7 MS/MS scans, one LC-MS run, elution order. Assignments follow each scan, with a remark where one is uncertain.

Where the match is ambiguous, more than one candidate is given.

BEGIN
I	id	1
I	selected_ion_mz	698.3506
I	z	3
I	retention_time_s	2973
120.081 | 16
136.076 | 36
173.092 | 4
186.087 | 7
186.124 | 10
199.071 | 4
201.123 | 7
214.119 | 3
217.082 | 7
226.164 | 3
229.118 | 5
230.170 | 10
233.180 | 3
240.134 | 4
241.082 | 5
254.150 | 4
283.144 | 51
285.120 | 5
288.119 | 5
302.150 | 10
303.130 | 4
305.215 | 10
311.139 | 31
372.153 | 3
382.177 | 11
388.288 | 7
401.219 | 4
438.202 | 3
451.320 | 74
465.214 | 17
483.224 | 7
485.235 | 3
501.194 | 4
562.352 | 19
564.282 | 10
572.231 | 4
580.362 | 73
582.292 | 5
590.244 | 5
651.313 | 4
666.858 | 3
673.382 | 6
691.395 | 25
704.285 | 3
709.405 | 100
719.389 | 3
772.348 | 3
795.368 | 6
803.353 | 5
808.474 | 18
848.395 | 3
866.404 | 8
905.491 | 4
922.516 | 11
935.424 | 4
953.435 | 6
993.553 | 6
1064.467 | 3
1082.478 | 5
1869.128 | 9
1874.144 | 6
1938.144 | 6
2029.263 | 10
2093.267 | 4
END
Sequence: YFATVSGSASEANVEEK(tmtpro)
Conf.: 99%
Lower-ranked matches: none close
Intensity explained: 81%
Organism: Rattus norvegicus
Fragment matches: 120.081 is immonium F; 136.076 is immonium Y; 173.092 is int AT; 186.087 is int AN; 186.124 is int NV-28; 199.071 is int SE-18; 201.123 is int TV; 214.119 is int NV; 217.082 is int SE; 226.164 is y1^2; 229.118 is int VE; 283.144 is a2; 288.119 is int ASE; 303.130 is int SGSA; 305.215 is tag ion; 311.139 is b2; 382.177 is b3; 451.320 is y1; 465.214 is b4-18; 483.224 is b4; 562.352 is y2-18; 564.282 is b5-18; 580.362 is y2; 582.292 is b5; 651.313 is b6-18; 691.395 is y3-18; 709.405 is y3; 795.368 is b8-18; 808.474 is y4; 866.404 is b9-18; 905.491 is y5-17; 922.516 is y5; 953.435 is b10-18; 993.553 is y6; 1082.478 is b11-18

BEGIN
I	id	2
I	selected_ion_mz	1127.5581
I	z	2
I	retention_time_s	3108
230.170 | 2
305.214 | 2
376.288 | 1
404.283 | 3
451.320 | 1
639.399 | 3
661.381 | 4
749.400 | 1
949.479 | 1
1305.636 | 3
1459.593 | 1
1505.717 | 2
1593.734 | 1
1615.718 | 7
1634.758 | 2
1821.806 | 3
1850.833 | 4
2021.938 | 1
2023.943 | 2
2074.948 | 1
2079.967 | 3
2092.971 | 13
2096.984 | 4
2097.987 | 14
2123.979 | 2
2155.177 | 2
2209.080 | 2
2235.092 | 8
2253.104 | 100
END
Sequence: (tmtpro)-VSEEAESQQWDTSK(tmtpro) plus a sodium ion in place of a proton (+21.982 Da), site not determined
Conf.: 40%
Lower-ranked matches: none close
Fragment matches: 305.214 is tag ion; 376.288 is a1; 404.283 is b1; 451.320 is y1; 639.399 is y3; 749.400 is b4; 949.479 is b6; 1305.636 is y8; 1505.717 is y10; 1615.718 is b11; 1634.758 is y11; 1850.833 is y13

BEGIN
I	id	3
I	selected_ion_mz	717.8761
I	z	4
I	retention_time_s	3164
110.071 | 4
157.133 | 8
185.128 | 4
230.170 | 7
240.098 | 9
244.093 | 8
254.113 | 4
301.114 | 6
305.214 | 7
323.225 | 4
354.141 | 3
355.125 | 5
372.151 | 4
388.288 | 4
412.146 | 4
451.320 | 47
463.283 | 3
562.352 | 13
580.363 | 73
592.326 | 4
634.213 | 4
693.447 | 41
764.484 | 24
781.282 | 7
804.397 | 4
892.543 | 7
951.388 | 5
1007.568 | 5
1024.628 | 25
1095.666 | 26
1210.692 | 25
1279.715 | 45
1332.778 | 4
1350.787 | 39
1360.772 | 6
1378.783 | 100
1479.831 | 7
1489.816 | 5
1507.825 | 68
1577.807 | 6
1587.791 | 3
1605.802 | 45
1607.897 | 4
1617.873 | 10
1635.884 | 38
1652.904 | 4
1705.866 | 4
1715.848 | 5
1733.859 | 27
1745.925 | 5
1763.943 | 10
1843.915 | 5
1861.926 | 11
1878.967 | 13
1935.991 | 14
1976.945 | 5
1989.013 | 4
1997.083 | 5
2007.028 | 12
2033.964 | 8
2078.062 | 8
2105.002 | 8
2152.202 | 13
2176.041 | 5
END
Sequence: (tmtpro)-SAEK(tmtpro)ADS(ph)VEQQDGAALEK(tmtpro)
Conf.: 99%
Lower-ranked matches: none close
Intensity explained: 82%
Fragment matches: 157.133 is int AL-28; 185.128 is int AL; 244.093 is int QD; 301.114 is int QDG; 305.214 is tag ion; 372.151 is int QQD; 451.320 is y1; 463.283 is b2; 562.352 is y2-18; 580.363 is y2; 592.326 is b3; 693.447 is y3; 764.484 is y4; 892.543 is y6; 1007.568 is y7; 1024.628 is b4; 1095.666 is b5; 1210.692 is b6; 1279.715 is b7-98; 1378.783 is b8-98; 1507.825 is b9-98; 1577.807 is a9; 1587.791 is b9-18; 1605.802 is b9; 1635.884 is b10-98; 1705.866 is a10; 1715.848 is b10-18; 1733.859 is b10; 1763.943 is b11-98; 1843.915 is b11-18; 1861.926 is b11; 1878.967 is b12-98; 1935.991 is b13-98; 1976.945 is b12; 2007.028 is b14-98; 2033.964 is b13; 2078.062 is b15-98; 2105.002 is b14; 2176.041 is b15

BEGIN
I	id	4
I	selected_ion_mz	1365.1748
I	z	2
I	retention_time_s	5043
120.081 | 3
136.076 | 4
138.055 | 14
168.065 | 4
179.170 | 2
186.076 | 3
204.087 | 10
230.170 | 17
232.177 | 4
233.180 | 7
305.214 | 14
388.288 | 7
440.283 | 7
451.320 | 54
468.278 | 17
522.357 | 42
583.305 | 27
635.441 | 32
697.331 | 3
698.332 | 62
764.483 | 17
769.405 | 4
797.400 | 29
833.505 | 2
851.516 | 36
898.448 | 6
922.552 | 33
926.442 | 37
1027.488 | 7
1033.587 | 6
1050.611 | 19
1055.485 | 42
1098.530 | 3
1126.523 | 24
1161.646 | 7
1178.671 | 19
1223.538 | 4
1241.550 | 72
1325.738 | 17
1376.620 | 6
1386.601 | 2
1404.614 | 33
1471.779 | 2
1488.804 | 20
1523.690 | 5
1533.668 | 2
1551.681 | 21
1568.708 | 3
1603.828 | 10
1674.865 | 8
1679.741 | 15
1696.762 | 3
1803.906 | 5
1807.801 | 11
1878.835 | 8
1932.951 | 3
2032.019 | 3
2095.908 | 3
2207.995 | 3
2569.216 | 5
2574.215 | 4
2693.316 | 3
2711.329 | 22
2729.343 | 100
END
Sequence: (tmtpro)-YDDVEEAN(deam)YFQQASELAK(tmtpro)
Conf.: 99%
Lower-ranked matches: none close
Intensity explained: 89%
Organism: Rattus norvegicus
Fragment matches: 120.081 is immonium F; 136.076 is immonium Y; 305.214 is tag ion; 440.283 is a1; 451.320 is y1; 468.278 is b1; 522.357 is y2; 583.305 is b2; 635.441 is y3; 698.332 is b3; 764.483 is y4; 769.405 is a4; 797.400 is b4; 833.505 is y5-18; 851.516 is y5; 898.448 is a5; 922.552 is y6; 926.442 is b5; 1027.488 is a6; 1033.587 is y7-17; 1050.611 is y7; 1055.485 is b6; 1098.530 is a7; 1126.523 is b7; 1161.646 is y8-17; 1178.671 is y8; 1223.538 is b8-18; 1241.550 is b8; 1325.738 is y9; 1376.620 is a9; 1386.601 is b9-18; 1404.614 is b9; 1471.779 is y10-17; 1488.804 is y10; 1523.690 is a10; 1533.668 is b10-18; 1551.681 is b10; 1603.828 is y11; 1674.865 is y12; 1679.741 is b11; 1803.906 is y13; 1807.801 is b12; 1878.835 is b13; 1932.951 is y14; 2032.019 is y15; 2207.995 is b16; 2729.343 is parent

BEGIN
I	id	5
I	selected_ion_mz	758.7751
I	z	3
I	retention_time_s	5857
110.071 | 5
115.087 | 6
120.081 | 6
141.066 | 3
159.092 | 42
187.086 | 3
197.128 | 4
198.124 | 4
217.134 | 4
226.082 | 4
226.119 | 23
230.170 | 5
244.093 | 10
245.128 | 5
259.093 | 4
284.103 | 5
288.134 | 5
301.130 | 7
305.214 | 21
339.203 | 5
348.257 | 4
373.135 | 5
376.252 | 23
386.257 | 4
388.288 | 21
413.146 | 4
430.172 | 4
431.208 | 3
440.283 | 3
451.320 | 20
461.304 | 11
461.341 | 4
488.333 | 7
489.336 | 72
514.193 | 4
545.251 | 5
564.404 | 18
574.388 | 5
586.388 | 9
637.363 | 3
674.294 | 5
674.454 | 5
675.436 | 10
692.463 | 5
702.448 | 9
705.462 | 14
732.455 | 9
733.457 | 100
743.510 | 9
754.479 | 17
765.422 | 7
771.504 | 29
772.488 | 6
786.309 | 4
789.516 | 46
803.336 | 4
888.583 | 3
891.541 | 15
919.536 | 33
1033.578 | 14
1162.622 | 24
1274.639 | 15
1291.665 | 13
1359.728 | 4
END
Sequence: no reliable match

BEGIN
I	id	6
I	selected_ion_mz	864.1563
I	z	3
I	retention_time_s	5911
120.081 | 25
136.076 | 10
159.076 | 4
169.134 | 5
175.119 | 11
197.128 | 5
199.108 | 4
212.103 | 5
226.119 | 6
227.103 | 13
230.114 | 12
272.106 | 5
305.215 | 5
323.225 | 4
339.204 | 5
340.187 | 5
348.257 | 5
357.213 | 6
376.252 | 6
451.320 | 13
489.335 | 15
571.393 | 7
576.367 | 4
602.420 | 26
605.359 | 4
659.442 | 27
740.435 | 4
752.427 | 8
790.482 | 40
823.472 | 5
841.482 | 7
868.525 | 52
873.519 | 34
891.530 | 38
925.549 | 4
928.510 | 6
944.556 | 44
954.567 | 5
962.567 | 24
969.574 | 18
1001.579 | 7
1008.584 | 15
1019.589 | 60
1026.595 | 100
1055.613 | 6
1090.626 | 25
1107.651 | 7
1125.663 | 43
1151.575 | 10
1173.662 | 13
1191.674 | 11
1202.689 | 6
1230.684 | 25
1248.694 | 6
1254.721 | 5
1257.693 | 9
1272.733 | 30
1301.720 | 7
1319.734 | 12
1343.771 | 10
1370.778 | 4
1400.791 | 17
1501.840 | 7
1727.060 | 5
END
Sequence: (tmtpro)-ALIGMTAGATGAFVGPPAEVALIR isolated at M+3
Conf.: 90%
Lower-ranked matches: none close
Intensity explained: 56%
Organism: Rattus norvegicus
Fragment matches: 120.081 is immonium F; 159.076 is int TG; 175.119 is y1; 212.103 is int TAG-18; 230.114 is int TAG; 305.215 is tag ion; 348.257 is a1; 376.252 is b1; 489.335 is b2; 571.393 is y5; 602.420 is b3; 659.442 is b4; 790.482 is b5; 868.525 is y8; 873.519 is b6-18; 891.530 is b6; 944.556 is b7-18; 962.567 is b7; 1001.579 is b8-18; 1019.589 is b8; 1090.626 is b9; 1173.662 is b10-18; 1191.674 is b10; 1230.684 is b11-18; 1248.694 is b11; 1301.720 is b12-18; 1319.734 is b12

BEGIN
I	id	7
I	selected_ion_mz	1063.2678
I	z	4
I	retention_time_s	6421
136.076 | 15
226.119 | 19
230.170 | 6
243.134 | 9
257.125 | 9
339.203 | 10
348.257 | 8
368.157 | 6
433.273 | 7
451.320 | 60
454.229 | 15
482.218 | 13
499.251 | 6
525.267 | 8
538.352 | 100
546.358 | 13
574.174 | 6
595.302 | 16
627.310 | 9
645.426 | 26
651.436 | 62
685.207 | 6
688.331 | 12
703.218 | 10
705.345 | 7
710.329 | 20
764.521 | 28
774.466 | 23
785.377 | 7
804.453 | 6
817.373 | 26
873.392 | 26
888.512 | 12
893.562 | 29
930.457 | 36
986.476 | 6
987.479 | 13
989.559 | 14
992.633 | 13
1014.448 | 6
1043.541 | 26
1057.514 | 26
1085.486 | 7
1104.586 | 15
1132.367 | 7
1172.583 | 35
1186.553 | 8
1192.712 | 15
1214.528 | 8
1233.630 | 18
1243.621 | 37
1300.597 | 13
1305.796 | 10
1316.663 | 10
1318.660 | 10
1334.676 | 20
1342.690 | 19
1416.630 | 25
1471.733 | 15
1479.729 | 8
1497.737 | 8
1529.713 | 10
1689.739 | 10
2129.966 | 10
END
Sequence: LEQQQSAGGDAEGGGDDGDEVPQIDAYELLEAVEILSK(tmtpro)
Conf.: 90%
Lower-ranked matches: none close
Intensity explained: 41%
Organism: Rattus norvegicus
Fragment matches: 136.076 is immonium Y; 243.134 is b2; 339.203 is int PQI; 451.320 is y1; 454.229 is int EVPQ; 499.251 is b4; 525.267 is int PQIDA; 538.352 is y2; 627.310 is b5; 651.436 is y3; 688.331 is int PQIDAY; 764.521 is y4; 774.466 is y11^2; 785.377 is b7; 893.562 is y5; 992.633 is y6; 1014.448 is b10; 1085.486 is b11; 1192.712 is y8; 1214.528 is b12; 1305.796 is y9

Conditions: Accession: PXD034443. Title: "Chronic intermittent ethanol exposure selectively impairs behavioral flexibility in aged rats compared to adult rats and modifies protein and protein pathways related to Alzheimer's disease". The origin of the sample is Rattus norvegicus. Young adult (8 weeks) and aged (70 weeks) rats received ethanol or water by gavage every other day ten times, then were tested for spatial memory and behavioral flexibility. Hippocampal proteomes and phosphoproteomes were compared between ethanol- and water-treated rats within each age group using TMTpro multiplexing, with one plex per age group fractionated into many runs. Sample conditions: material: hippocampus; time: young adult (8 weeks old at start); tmt mix: ethanol gavage and water gavage rats; fraction: 13. The protease here was trypsin. The data come from Q Exactive HF.